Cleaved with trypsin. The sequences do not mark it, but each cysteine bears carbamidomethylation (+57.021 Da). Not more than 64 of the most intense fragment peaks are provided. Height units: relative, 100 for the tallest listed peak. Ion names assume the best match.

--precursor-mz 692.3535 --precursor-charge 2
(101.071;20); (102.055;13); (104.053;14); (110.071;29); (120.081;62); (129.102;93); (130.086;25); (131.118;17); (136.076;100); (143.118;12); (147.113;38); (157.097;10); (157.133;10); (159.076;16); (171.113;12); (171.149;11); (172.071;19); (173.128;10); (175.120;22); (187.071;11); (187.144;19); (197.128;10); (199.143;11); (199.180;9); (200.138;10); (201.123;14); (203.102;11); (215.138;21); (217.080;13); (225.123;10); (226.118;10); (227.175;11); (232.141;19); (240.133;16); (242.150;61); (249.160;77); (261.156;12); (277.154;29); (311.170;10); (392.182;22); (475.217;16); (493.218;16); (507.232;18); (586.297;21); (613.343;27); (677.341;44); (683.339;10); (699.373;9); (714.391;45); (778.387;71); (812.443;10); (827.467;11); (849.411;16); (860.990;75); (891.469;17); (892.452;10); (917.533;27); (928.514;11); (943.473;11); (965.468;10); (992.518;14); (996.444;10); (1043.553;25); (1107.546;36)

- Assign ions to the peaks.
  175.12 [y1 +R], 232.14 [y2 +G], 507.23 [y4 +QM(+15.99)], 677.34 [y6 +GI], 778.39 [y7 +T], 891.47 [y8 +L], 992.52 [y9 +T], 1107.55 [y10 +D], 277.15 [b2 +LY], 392.18 [b3 +D], 613.34 [y6-CH4SO], 714.39 [y7-CH4SO], 827.47 [y8-CH4SO], 928.51 [y9-CH4SO], 1043.55 [y10-CH4SO], 475.22 [b4-H2O], 249.16 [a2], 683.34 [prec-H2O²⁺], 101.07 [imm Q], 104.05 [imm M], 136.08 [imm Y]

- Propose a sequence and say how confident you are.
  LYDTLTGIQM(+15.99)GR (near certain, 99%)

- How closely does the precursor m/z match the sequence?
  Using the theoretical m/z of 692.3505, one obtains an error of +4.4 ppm.

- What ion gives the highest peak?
  The peak at m/z 136.076 comes from imm Y, that is, the immonium ion of tyrosine.